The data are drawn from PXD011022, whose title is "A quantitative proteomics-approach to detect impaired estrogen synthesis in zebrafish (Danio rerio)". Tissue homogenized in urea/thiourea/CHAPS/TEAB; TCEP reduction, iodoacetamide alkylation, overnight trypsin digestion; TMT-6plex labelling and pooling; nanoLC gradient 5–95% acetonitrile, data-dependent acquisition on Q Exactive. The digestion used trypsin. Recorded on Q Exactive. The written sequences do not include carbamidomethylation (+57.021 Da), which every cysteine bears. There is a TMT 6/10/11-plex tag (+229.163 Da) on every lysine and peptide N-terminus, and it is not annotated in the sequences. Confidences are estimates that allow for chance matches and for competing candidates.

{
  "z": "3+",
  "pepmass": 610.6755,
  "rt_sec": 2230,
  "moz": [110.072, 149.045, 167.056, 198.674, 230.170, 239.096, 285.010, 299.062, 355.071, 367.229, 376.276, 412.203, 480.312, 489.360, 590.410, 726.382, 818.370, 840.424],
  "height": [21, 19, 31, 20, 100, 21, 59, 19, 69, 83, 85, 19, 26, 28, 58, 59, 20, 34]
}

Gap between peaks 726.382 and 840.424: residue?
A difference of 114.042 is observed; it matches asparagine (N), residue mass 114.043.

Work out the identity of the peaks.
376.28: y1 +K
489.36: y2 +L
590.41: y3 +T
367.23: b1 +H
480.31: b2 +L
726.38: b4 +MD
840.42: b5 +N
412.20: b5-NH3^2
110.07: imm(H)
230.17: intact tag

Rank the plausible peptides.
HLMDNLGTETLK (confident)

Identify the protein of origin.
Major vault protein (mvp, Q6P3L0), residues 801 to 812.

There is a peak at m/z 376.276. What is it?
m/z: 376.276 | Ion: y1 | Description: the last residue (K), charge 1+

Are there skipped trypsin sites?
Missed cleavages: none.